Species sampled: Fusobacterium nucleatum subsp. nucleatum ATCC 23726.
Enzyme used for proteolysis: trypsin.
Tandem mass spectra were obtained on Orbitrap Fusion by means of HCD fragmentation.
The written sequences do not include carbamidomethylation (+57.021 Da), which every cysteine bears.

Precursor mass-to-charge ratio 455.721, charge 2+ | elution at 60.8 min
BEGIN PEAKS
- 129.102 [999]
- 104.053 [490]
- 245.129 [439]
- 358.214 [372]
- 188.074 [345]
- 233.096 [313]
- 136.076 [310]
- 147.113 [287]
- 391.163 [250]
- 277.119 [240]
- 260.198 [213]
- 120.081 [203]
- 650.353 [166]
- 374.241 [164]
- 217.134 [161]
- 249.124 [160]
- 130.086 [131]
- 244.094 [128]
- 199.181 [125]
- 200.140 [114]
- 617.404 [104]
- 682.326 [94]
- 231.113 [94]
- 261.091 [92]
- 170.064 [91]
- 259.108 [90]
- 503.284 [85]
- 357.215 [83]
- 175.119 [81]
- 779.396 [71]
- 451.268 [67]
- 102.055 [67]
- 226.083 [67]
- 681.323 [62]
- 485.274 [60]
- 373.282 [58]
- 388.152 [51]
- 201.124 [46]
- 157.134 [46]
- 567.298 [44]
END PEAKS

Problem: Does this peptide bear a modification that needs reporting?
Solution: No modification to report.

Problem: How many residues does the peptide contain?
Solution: Number of residues: 7.

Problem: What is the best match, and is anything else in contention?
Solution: MEFENLK, very high

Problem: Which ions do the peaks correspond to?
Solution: 102.055 [E immonium] | 104.053 [M immonium] | 120.081 [F immonium] | 129.102 [y1-18] | 130.086 [y1-17] | 147.113 [y1] | 233.096 [a2] | 260.198 [y2] | 261.091 [b2] | 357.215 [y3-17] | 374.241 [y3] | 391.163 [internal-FEN] | 485.274 [y4-18] | 503.284 [y4] | 650.353 [y5] | 779.396 [y6]